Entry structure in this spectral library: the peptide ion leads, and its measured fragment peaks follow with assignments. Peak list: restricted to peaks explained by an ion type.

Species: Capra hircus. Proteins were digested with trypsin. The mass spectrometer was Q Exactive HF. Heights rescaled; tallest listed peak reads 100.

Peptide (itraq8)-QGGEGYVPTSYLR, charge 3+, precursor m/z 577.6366
102.055 <12> E immonium
112.087 <9> R-NH3 immonium
136.076 <100> Y immonium
158.092 <13> y1-NH3
175.119 <65> y1
433.268 <34> b1
538.297 <16> y4
547.312 <11> b3
639.345 <20> y5
676.354 <14> b4
733.374 <40> b5
736.398 <58> y6
868.441 <19> a6
896.436 <13> b6
Assignment confidence: confident, 99%

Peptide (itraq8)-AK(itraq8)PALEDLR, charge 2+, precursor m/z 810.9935
141.103 <3> internal PA-CO
158.093 <4> y1-NH3
169.097 <3> internal PA
175.119 <23> y1
271.177 <7> y2-NH3
288.203 <100> y2
376.246 <21> b1
403.229 <6> y3
526.251 <5> internal PALED
667.396 <5> b7++
780.547 <5> a2
796.420 <3> y7-NH3
808.542 <12> b2
813.445 <34> y7
1245.745 <6> y8
1333.791 <7> b7
Assignment confidence: confident, 99%

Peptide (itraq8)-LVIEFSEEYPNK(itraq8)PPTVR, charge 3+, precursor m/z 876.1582
102.055 <20> E immonium
136.076 <40> Y immonium
175.119 <45> y1
185.166 <14> internal VI-CO
213.160 <20> internal VI
418.295 <70> b1
517.360 <78> b2
552.315 <20> y5-NH3
569.341 <100> y5
606.873 <14> y8++
630.447 <38> b3
688.402 <15> y9++
759.493 <28> b4
906.559 <16> b5
1212.734 <60> y8
Assignment confidence: confident, 99%

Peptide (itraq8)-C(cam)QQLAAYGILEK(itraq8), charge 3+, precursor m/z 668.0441
101.071 <17> Q immonium
136.076 <100> Y immonium
207.113 <9> internal AY-CO
221.093 <7> internal YG
235.109 <8> internal AY
305.209 <16> whole tag
451.315 <51> y1
465.240 <38> b1
562.348 <12> y2-H2O
580.357 <45> y2
593.299 <26> b2
721.357 <77> b3
806.451 <6> a4
834.442 <39> b4
863.547 <12> y5
905.480 <46> b5
976.514 <45> b6
1139.576 <7> b7
Assignment confidence: confident, 99%

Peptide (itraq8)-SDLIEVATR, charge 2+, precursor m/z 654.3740
102.055 <34> E immonium
158.093 <23> y1-NH3
175.119 <92> y1
259.140 <21> y2-NH3
276.168 <17> y2
330.176 <22> y3-NH3
446.272 <66> y4
507.267 <80> b2
575.315 <28> y5
620.354 <54> b3
688.401 <28> y6
733.431 <35> b4
801.482 <100> y7
862.480 <55> b5
916.501 <27> y8
Assignment confidence: confident, 99%

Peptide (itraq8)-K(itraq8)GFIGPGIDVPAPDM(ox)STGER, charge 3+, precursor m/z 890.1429
175.119 <21> y1
369.255 <23> b1++
383.194 <30> internal PGID
397.768 <31> b2++
454.692 <21> y8++
471.301 <68> b3++
527.842 <34> b4++
549.262 <12> y5
556.354 <35> b5++
632.300 <55> y6-CH4SO
696.298 <11> y6
737.507 <23> b1
747.447 <52> b9++
747.949 <53> b9++ iso1
844.379 <40> y8-CH4SO
908.373 <13> y8
913.599 <16> a3
941.597 <19> b3
1012.469 <100> y10-CH4SO
1054.678 <13> b4
1076.474 <23> y10
1111.531 <14> y11-CH4SO
1112.536 <14> y11-CH4SO iso1
1226.561 <15> y12-CH4SO
Assignment confidence: confident, 99%